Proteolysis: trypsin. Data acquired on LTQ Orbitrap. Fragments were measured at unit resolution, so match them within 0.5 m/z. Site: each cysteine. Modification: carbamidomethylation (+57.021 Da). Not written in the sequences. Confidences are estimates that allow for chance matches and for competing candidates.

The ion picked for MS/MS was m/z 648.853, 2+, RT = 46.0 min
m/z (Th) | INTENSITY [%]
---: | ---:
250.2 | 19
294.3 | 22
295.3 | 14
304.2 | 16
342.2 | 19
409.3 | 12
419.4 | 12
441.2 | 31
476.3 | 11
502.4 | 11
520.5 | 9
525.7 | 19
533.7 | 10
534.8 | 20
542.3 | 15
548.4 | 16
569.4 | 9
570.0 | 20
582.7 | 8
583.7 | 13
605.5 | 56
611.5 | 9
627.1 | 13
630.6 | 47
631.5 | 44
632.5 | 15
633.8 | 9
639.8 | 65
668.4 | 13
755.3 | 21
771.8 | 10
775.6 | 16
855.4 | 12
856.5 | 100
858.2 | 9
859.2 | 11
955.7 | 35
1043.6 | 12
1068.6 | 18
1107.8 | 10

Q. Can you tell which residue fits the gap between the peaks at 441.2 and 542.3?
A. With a residue mass of 101.0, threonine (T) matches the gap of 101.1.

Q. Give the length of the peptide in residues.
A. The peptide has 12 residues.

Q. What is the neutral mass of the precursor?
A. 1295.691 Da, calculated as (m/z − 1.00728) × 2.

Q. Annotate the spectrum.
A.
mz,ion
342.2,b3+
441.2,b4+
534.8,y10++
542.3,b5+
639.8,parent-H2O++
668.4,y6+
755.3,y7+
855.4,b8-H2O+
856.5,y8+
955.7,y9+
1043.6,b10+
1068.6,y10+

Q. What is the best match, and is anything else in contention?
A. DILVTSEDGITK(+6) 99%

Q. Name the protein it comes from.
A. Enoyl-CoA delta isomerase 3, peroxisomal (Eci3, Q78JN3), residues 63 to 74; number of other genes with the same peptide: 1.